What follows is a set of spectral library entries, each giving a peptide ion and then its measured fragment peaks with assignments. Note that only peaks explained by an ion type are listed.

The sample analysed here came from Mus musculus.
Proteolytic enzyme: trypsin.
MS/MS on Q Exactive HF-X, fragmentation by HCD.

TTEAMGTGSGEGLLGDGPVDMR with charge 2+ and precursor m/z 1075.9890
159.076[3] (internal-GT)
173.092[2] (internal-EA-CO)
175.108[3] (a(2))
175.121[12] (y(1))
185.092[17] (b(2)-H2O)
201.087[8] (internal-EA)
203.103[17] (b(2))
231.097[3] (internal-TE)
284.124[2] (internal-TEA-H2O)
302.135[10] (internal-TEA)
306.159[81] (y(2))
314.135[19] (b(3)-H2O)
332.145[16] (b(3))
385.171[18] (b(4)-H2O)
403.182[39] (b(4))
421.186[22] (y(3))
516.212[7] (b(5)-H2O)
534.221[6] (b(5))
573.234[7] (b(6)-H2O)
591.244[3] (b(6))
617.308[11] (y(5))
674.329[100] (y(6))
692.286[4] (b(7))
731.300[6] (b(8)-H2O)
772.351[4] (y(16)-NH3^2+)
789.355[12] (y(7))
818.334[5] (b(9)-H2O)
846.377[67] (y(8))
959.460[40] (y(9))
1072.546[8] (y(10))
1129.566[36] (y(11))
1174.499[5] (b(13)-H2O)
1192.512[2] (b(13))
1258.604[9] (y(12))
1287.586[3] (b(14)-H2O)
1315.631[26] (y(13))
1402.662[17] (y(14))
1441.664[4] (y(15)-H2O)
1459.684[40] (y(15))
1560.734[18] (y(16))
1599.752[7] (y(17)-H2O)
1617.753[50] (y(17))
1730.786[3] (b(19))
1748.796[16] (y(18))
1819.841[5] (y(19))
ID confidence: high

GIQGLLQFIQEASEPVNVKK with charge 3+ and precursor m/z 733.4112
171.113[62] (b(2))
186.087[18] (internal-QG)
242.150[52] (internal-IQ)
284.197[28] (internal-GLL)
299.172[50] (b(3))
311.171[17] (internal-PVN)
356.192[17] (b(4))
389.219[31] (internal-LQF)
398.239[9] (y(7)-H2O^2+)
410.242[14] (internal-PVNV)
412.256[14] (internal-IQGL)
441.285[13] (internal-VNVK)
488.322[24] (y(4))
606.321[17] (y(11)-NH3^2+)
684.440[100] (y(6))
744.907[19] (y(13)^2+)
865.482[28] (y(15)^2+)
900.515[61] (y(8))
950.530[31] (y(17)^2+)
971.554[48] (y(9))
1006.053[23] (y(18)-NH3^2+)
1014.564[40] (y(18)^2+)
1100.597[50] (y(10))
1211.629[30] (y(11)-NH3)
1228.660[51] (y(11))
1341.739[32] (y(12))
1488.806[26] (y(13))
ID confidence: high